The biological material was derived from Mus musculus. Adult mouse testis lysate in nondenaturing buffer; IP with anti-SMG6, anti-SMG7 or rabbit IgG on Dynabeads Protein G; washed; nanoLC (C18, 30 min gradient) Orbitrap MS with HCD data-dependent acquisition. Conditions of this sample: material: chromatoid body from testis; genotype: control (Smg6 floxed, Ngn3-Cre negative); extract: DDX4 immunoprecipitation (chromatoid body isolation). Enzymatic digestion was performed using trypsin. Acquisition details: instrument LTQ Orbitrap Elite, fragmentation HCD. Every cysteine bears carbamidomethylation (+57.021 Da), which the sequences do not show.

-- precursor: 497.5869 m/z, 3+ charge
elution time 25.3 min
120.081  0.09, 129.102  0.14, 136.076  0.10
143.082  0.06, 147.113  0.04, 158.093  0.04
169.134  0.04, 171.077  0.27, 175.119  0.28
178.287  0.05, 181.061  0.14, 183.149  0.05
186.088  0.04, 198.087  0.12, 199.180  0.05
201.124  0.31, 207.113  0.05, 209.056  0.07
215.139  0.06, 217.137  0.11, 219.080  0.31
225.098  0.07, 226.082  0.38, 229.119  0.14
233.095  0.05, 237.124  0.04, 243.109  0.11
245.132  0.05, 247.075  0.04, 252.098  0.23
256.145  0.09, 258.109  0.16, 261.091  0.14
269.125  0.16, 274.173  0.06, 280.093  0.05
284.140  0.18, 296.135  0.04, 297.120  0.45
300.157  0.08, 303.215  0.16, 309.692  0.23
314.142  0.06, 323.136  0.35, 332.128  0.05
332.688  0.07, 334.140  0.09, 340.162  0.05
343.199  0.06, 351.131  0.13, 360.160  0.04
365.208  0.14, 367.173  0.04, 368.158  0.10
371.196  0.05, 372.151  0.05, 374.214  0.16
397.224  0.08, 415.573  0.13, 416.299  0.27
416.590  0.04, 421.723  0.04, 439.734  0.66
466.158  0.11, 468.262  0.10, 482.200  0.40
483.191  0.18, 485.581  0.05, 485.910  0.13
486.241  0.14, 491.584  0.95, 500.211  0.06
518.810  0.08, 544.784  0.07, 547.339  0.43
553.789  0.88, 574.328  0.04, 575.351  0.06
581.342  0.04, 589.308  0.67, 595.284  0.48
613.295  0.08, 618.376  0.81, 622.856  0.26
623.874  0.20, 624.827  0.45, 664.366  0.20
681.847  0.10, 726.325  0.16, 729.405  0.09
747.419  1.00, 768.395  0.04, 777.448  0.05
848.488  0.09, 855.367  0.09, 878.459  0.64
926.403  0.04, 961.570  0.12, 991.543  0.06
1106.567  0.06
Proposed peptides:
1. QNAADIMEAMLKR, probability 99%
Chemical formula: C61H107N19O20S2 | Matched intensity: 69% | Backbone bonds with an ion: 12 of 12 | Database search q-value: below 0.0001 | Neutral mass: 1489.739 Da | Order not fixed by the main ion series: none
Fragment assignments:
  747.419 y(6)
  491.584 precursor-H2O+++
  553.789 y(9)++
  618.376 y(5)
  589.308 y(10)++
  439.734 y(7)++
  878.459 y(7)
  595.284 b(6)-H2O
  624.827 y(11)++
  297.120 b(3)-NH3
  547.339 y(4)
  482.200 b(5)-H2O
  226.082 b(2)-NH3
  201.124 internal DI-CO
  175.119 y(1)
  416.299 y(3)
  309.692 y(5)++
  726.325 b(7)-H2O
  258.109 internal AAD
  374.214 y(6)++
  303.215 y(2)
  261.091 internal ME
  365.208 y(6)-H2O++
  229.119 internal DI
  217.137 internal IM-CO
  243.109 b(2)
  681.847 y(12)++
  368.158 b(4)-NH3
  855.367 b(8)-H2O
  729.405 y(6)-H2O
  300.157 internal ADI
  613.295 b(6)
  225.098 b(2)-H2O
  544.784 y(9)-H2O++
  274.173 y(4)++
  500.211 b(5)
  143.082 internal AA
  991.543 y(8)
  1106.567 y(9)
  245.132 internal IM
  233.095 internal ME-CO
  332.128 internal MEA
  371.196 internal AADI
  372.151 internal NAAD
  926.403 b(9)-H2O
  186.088 internal NA
  367.173 b(4)-H2O
  360.160 internal DIM
  296.135 b(3)-H2O
  158.093 y(1)-NH3